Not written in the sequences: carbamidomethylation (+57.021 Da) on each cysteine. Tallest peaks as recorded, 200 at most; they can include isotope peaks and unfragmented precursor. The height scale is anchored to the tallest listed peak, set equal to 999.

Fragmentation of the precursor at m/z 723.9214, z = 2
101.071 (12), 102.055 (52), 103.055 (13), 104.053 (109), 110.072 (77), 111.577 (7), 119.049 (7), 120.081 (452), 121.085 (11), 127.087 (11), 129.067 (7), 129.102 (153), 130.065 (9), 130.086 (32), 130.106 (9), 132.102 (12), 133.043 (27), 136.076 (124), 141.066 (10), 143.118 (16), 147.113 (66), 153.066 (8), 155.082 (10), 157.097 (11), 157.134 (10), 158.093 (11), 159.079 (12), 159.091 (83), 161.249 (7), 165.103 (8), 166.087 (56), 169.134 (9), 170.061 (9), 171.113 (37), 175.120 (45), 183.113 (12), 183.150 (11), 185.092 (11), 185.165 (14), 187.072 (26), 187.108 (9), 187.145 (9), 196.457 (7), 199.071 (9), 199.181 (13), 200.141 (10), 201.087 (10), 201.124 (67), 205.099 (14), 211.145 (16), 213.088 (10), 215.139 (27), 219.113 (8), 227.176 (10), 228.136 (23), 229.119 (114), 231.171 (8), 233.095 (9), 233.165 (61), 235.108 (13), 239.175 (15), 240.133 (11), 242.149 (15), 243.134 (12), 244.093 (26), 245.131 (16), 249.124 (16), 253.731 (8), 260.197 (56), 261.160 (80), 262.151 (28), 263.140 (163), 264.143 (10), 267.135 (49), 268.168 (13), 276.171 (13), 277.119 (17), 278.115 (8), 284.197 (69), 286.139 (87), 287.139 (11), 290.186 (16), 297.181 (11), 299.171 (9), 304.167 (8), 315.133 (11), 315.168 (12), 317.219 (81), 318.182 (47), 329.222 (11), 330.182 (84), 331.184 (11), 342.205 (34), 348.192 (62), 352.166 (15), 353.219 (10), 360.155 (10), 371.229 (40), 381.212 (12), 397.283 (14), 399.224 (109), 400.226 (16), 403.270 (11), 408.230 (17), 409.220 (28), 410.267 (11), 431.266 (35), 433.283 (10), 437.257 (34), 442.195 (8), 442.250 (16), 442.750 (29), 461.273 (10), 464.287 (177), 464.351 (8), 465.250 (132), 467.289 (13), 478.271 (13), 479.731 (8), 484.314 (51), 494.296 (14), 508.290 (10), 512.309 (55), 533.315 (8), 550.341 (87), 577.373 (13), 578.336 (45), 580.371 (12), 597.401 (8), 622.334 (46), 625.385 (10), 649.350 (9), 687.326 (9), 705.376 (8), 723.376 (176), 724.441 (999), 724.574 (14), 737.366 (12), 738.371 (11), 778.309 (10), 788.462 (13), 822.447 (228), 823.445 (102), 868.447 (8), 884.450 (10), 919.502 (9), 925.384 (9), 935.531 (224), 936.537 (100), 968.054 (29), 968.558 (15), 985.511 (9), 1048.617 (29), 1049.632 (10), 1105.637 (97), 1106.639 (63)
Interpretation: LDLGLLVTNVFSR - 99%
Elemental formula: C66H111N17O19; Theoretical neutral mass: 1445.8242 Da; Explained intensity: 33%; Bonds covered: 10 of 12; From protein: Unspecific monooxygenase (NEMVEDRAFT_v1g197176, A7RHE7); Protein positions: 186-198; Observed mass: 1445.828 Da; Stretches of unproven order: L1-D2, V7-T8
Peak assignments:
- y1, 175.120
- y2, 262.151
- y3, 409.220
- y4, 508.290
- y5, 622.334
- y7, 822.447
- y8, 935.531
- y9, 1048.617
- y10, 1105.637
- b2, 229.119
- b3, 342.205
- b4, 399.224
- b5, 512.309
- y1-NH3, 158.093
- b4-H2O, 381.212
- b5-H2O, 494.296
- a2, 201.124
- a4, 371.229
- a5, 484.314
- int LGL, 284.197
- int DLG, 286.139
- int VTN, 315.168
- int LGLL, 397.283
- immonium F, 120.081
- immonium F 13C, 121.085
- b4 13C, 400.226
- y7 13C, 823.445
- y8 13C, 936.537
- y10 13C, 1106.639

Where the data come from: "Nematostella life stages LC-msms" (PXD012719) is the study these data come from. The sample originates from Nematostella vectensis. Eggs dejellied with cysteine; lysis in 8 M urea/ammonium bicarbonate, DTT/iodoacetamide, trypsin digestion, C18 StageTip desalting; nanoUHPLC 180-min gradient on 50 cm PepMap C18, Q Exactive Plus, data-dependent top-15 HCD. Peptides were produced with trypsin as the protease. Which fragmentation method? HCD.